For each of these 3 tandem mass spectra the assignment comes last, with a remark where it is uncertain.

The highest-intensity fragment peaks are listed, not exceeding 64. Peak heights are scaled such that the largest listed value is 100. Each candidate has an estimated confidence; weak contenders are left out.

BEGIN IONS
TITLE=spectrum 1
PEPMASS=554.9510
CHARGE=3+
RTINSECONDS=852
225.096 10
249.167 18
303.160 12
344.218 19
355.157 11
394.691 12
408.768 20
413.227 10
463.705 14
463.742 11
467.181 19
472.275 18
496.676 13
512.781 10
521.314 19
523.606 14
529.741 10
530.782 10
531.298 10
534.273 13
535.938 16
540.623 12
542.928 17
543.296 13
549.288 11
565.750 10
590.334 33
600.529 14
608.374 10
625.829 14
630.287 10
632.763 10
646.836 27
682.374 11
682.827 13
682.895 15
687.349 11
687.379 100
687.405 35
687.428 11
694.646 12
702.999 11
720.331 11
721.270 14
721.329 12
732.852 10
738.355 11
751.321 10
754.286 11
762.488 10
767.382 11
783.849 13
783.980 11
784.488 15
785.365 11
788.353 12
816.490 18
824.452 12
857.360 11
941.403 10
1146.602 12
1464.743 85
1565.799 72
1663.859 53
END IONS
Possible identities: {"PTTAFSDQKPGTSGLR": "50%"}
Identified fragments: 472.275 is y9++; 549.288 is precursor-NH3+++; 590.334 is y6; 646.836 is y12++; 687.379 is y7; 720.331 is b7; 1464.743 is y14; 1565.799 is y15

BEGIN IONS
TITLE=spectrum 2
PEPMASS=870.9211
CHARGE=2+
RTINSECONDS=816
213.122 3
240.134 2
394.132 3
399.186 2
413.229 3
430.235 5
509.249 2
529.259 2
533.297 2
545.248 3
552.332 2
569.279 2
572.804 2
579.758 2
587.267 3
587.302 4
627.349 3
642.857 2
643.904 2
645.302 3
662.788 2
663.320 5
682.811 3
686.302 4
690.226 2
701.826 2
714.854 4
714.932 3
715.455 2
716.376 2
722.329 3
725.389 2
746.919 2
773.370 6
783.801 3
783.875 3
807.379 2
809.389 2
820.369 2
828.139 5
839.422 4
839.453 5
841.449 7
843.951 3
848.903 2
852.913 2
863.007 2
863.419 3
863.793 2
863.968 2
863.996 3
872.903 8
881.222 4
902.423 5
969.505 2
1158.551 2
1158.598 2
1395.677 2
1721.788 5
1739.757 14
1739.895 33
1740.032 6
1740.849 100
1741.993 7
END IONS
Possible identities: {"[Carbamidomethyl]-VTATDLDEPDTLHTR": "40%"}
Identified fragments: 240.134 is b2-H2O; 413.229 is y3; 430.235 is b4; 545.248 is b5; 627.349 is y5; 773.370 is b7; 783.875 is b14++; 839.422 is y7; 902.423 is b8; 1740.849 is precursor

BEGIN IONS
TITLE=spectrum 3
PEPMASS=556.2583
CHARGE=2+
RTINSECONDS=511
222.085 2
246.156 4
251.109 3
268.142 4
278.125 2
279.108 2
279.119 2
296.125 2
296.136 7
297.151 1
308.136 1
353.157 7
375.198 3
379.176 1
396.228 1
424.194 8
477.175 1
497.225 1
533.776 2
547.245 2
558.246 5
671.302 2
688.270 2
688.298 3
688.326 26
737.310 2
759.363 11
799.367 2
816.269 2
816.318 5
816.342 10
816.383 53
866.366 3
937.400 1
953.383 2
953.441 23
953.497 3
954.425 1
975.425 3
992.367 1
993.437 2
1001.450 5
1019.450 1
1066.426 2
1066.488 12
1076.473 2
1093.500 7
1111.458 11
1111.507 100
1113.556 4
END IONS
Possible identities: {"[Carbamidomethyl]-THGAPTDEAR": "70%", "TH[Carbamidomethyl]GAPTDEAR": "10%"}
Identified fragments for the first candidate: 246.156 is y2; 268.142 is a2; 278.125 is b2-H2O; 296.136 is b2; 353.157 is b3; 375.198 is y3; 424.194 is b4; 671.302 is y6-NH3; 688.326 is y6; 759.363 is y7; 816.383 is y8; 866.366 is b8; 937.400 is b9; 953.441 is y9; 1111.507 is precursor

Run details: enzyme=trypsin. Instrument = autoflex; fragmentation = CID.